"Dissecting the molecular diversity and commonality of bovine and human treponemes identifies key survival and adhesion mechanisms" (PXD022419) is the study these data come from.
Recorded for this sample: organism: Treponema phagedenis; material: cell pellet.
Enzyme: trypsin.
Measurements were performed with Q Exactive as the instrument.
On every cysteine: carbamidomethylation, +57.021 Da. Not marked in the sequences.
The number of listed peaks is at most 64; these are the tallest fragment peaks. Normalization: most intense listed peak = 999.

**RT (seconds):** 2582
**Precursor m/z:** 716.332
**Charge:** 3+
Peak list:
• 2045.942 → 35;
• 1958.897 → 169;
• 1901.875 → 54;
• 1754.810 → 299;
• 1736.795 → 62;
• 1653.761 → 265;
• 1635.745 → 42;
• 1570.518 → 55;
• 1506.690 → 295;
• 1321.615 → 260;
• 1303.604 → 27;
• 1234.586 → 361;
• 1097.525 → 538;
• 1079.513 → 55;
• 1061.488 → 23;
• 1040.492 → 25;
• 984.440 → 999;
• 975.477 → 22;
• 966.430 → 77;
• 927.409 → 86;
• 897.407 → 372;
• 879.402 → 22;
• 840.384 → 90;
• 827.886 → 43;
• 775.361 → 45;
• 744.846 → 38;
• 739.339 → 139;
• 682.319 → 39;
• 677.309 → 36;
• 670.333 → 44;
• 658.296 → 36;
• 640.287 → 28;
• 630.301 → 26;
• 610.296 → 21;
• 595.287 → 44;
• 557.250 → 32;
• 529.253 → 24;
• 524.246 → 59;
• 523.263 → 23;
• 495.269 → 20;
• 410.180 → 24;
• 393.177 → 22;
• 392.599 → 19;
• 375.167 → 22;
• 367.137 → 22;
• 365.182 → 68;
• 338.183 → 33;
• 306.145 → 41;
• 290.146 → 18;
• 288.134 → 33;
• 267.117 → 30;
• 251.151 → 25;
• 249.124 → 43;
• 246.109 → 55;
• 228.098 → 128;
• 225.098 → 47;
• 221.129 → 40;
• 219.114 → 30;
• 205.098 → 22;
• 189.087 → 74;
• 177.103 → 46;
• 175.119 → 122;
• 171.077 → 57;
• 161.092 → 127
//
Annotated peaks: 984.44 y10, 1097.53 y11, 897.41 y9, 1234.59 y12, 1754.81 y17, 1506.69 y15, 1653.76 y16, 1321.62 y13, 1958.90 y19, 739.34 y7, 228.10 b3-H2O, 161.09 a2, 175.12 y1, 840.38 y8, 966.43 y10-H2O, 189.09 b2, 365.18 a4, 1736.80 y17-H2O, 524.25 y4, 171.08 b2-H2O, 1079.51 y11-H2O, 246.11 b3, 1901.88 y18, 225.10 int(SH), 177.10 int(GF-CO), 595.29 y5, 249.12 int(FT), 1635.75 y16-H2O, 306.15 int(GFT), 221.13 int(FT-CO), 682.32 y6, 744.85 y15-H2O 2+, 2045.94 y20, 288.13 int(GFT-H2O), 338.18 int(SHL), 1303.60 y13-H2O, 251.15 int(HL), 410.18 int(GQSH), 375.17 b4-H2O, 879.40 y9-H2O, 393.18 b4, 205.10 int(GF), 290.15 y2
Candidate: TSGFTFGQSHLSGTGSAYADR [almost certain, 99%]
PTMs: none; Molecular formula: C92H135N27O33; Backbone bonds with an ion: 18 of 20; Observed mass: 2145.974 Da; Order not fixed by the main ion series: G7-Q8, Y18-A19